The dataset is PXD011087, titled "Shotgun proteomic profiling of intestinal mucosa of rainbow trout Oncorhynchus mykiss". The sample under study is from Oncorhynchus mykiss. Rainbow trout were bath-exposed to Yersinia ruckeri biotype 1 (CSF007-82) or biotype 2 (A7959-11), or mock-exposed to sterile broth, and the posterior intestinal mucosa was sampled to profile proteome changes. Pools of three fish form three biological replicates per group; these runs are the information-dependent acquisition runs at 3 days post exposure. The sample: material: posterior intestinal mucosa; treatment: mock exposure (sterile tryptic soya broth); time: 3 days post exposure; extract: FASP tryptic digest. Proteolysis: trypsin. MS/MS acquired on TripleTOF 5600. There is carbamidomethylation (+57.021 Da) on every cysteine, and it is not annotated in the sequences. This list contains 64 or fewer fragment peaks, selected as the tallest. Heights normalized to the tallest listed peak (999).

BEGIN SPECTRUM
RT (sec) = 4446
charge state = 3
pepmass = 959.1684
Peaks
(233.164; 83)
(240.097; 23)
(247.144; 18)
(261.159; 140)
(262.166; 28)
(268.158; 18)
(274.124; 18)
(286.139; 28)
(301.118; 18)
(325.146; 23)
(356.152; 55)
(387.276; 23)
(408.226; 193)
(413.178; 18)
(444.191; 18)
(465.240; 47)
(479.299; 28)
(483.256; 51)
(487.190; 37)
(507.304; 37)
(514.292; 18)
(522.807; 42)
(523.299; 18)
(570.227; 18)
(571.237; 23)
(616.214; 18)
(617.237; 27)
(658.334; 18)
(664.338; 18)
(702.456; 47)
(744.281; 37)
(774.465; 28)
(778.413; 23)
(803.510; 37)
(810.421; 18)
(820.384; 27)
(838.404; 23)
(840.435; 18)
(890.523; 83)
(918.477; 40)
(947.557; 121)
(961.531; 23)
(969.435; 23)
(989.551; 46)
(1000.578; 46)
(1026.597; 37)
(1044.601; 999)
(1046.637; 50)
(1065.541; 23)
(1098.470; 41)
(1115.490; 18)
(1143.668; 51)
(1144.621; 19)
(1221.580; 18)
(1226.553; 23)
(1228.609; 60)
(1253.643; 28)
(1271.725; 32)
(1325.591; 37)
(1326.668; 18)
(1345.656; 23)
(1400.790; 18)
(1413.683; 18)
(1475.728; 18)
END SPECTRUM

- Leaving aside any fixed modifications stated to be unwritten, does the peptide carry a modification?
  No, none.

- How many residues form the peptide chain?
  27 residues in total.

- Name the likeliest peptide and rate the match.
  {"IFFVPVAGGTPEEMEQVPGSTTTIVLR": 0.99}

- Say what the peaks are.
  233.164 a(2)
247.144 int(FV)
261.159 b(2)
387.276 y(3)
408.226 b(3)
483.256 int(PVAGGT)
487.190 int(PEEM)
507.304 b(4)
514.292 y(10)-NH3(2+)
522.807 y(10)(2+)
702.456 y(6)
774.465 b(7)
803.510 y(7)
890.523 y(8)
947.557 y(9)
989.551 b(10)
1026.597 y(10)-H2O
1044.601 y(10)
1143.668 y(11)
1271.725 y(12)
1326.668 b(13)-H2O
1400.790 y(13)
1475.728 b(14)